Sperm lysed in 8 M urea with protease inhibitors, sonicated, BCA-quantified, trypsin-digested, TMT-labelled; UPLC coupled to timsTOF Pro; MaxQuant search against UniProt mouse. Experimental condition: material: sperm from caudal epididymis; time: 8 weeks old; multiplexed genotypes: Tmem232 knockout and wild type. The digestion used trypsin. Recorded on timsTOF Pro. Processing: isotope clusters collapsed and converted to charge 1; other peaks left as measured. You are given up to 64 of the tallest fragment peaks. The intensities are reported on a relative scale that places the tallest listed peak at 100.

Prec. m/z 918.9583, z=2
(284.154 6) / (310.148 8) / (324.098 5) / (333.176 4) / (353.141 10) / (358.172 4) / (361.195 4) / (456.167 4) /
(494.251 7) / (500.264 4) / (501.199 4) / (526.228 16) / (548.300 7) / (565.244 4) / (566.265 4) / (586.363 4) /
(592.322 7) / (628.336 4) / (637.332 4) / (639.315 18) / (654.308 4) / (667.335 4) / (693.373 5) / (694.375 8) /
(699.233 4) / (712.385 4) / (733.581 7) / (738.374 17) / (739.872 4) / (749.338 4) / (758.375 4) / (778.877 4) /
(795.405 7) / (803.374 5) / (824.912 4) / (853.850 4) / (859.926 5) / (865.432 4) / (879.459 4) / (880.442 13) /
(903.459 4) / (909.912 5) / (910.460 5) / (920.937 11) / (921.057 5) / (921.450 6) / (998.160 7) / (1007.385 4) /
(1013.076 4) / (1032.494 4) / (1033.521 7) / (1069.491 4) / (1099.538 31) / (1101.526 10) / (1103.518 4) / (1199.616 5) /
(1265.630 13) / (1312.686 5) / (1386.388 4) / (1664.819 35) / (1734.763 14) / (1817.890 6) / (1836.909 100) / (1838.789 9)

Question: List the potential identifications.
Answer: TAHSELVGYWTVGFGGR (prob. 0.99)

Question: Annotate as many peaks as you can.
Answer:
310.148 b3
526.228 b5
592.322 y6
639.315 b6
693.373 y7
738.374 b7
795.405 b8
803.374 b15^2
859.926 y16-NH3^2
879.459 y8
910.460 parent-NH3^2
1099.538 y10
1664.819 y15
1836.909 parent

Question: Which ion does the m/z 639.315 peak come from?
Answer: m/z 639.315: b6, the first 6 residues (TAHSEL), charge 1+.